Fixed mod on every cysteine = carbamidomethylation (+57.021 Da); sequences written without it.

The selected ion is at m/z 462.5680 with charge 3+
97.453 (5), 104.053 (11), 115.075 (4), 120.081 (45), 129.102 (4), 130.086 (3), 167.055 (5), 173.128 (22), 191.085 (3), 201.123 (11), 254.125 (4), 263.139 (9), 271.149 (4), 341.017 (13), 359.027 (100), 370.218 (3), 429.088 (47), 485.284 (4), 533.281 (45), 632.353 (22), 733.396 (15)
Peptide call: MSLSSFTVNRPF
Confidence in the match: 90%
Theoretical neutral mass: 1384.6809 Da
Share of listed intensity explained: 40%
Backbone bonds with an ion: 4 of 11
Observed mass: 1384.682 Da
Specificity: one end was not made by the enzyme
Order taken from the database: M1-F6, N9-R10, P11-F12
Ion assignments:
263.139 y2
533.281 y4
632.353 y5
733.396 y6
191.085 a2
370.218 internal VNR
104.053 imm(M)
120.081 imm(F)

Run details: Peptides were generated by digestion with trypsin. The measurements were made on Q Exactive Plus.